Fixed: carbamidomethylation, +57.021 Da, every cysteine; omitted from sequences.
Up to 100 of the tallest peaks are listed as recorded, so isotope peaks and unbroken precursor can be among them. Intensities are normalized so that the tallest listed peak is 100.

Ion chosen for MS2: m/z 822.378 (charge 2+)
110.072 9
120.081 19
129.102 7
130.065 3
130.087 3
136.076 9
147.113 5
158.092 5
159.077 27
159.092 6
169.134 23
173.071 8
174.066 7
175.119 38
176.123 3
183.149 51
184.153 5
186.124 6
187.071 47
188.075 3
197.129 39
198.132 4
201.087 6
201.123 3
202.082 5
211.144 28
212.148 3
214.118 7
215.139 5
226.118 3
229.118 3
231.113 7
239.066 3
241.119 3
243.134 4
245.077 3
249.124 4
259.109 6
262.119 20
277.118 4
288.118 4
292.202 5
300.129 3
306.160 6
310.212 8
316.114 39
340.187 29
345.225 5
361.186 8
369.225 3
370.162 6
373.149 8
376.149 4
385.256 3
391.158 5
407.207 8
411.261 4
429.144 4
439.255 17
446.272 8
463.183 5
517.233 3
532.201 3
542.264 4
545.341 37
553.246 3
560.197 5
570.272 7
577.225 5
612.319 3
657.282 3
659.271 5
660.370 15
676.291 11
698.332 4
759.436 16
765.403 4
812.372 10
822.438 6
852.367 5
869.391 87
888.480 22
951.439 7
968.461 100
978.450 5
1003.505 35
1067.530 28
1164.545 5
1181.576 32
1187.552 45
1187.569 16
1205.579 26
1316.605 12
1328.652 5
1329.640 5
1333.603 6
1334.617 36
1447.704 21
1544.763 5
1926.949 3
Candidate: DAEFNVVGNQYTMR, almost certain
Theoretical neutral mass: 1642.7410 Da
Intensity explained: 47%
Protein match: Hemolin (LOC118276825, A0A9R0DFC9)
Residues: 214-227
Protein's organism: Spodoptera frugiperda
Order not shown by the fragments: D1-A2
Annotation: 120.081 is immonium F | 136.076 is immonium Y | 158.092 is y1-NH3 | 159.077 is a2 | 175.119 is y1 | 176.123 is y1 iso1 | 186.124 is NV-CO internal | 187.071 is b2 | 188.075 is b2 iso1 | 201.087 is AE internal | 214.118 is NV internal | 249.124 is EF-CO internal | 259.109 is EF-H2O internal | 262.119 is FN internal | 277.118 is EF internal | 288.118 is a3 | 300.129 is GNQ internal | 306.160 is y2 | 316.114 is b3 | 361.186 is FNV internal | 407.207 is y3 | 463.183 is b4 | 553.246 is y4-NH3 | 560.197 is b5-NH3 | 570.272 is y4 | 577.225 is b5 | 659.271 is b6-NH3 | 676.291 is b6 | 698.332 is y5 | 812.372 is y6 | 852.367 is y7-NH3 | 869.391 is y7 | 951.439 is y8-NH3 | 968.461 is y8 | 1067.530 is y9 | 1164.545 is y10-NH3 | 1181.576 is y10 | 1328.652 is y11

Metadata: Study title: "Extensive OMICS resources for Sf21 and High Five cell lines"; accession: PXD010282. Species listed for the study: Spodoptera frugiperda and Trichoplusia ni. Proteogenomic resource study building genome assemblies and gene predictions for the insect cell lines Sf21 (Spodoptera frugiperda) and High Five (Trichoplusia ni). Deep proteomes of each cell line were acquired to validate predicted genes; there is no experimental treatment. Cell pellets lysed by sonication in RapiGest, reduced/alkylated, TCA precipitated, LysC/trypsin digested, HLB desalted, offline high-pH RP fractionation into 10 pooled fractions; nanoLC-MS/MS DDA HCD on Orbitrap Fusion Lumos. Digested with trypsin. Fragment m/z values are singly charged equivalents where a charge could be assigned, and as recorded otherwise.